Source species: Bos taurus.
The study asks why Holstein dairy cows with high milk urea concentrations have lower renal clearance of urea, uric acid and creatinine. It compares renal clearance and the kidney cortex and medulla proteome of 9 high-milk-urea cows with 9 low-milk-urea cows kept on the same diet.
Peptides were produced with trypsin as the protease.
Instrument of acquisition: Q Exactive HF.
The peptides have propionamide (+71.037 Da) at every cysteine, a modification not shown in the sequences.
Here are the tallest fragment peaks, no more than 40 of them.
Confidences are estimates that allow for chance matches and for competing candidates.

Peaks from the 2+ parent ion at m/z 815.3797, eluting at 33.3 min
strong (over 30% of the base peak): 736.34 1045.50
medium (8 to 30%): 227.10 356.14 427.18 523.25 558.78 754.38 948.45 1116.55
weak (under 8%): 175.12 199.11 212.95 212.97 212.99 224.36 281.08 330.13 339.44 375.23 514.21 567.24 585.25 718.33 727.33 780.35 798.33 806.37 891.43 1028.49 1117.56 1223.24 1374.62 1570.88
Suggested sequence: ASPEEAPGHSYESLR
Conf.: 99%
PTMs: none
Molecular formula: C69H104N20O26
Calculated monoisotopic mass: 1628.7431 Da
Error: +1.1 ppm
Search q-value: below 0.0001
Source protein: Delta(3,5)-Delta(2,4)-dienoyl-CoA isomerase, mitochondrial (ECH1, A0A3Q1LZE5)
Species: Bos taurus
Neutral mass: 1628.745 Da
Stretches of unproven order: A1-S2, S10-E12, S13-L14
Matched peaks: 175.12 = y1; 199.11 = int. PE-CO; 227.10 = int. PE; 330.13 = int. EEA; 356.14 = int. PEE; 375.23 = y3; 427.18 = int. PEEA; 514.21 = b5; 523.25 = y9(2+); 558.78 = y10(2+); 567.24 = b6-H2O; 585.25 = b6; 727.33 = y13-H2O(2+); 736.34 = y13(2+); 754.38 = y6; 806.37 = prec-H2O(2+); 891.43 = y7; 948.45 = y8; 1045.50 = y9; 1116.55 = y10; 1374.62 = y12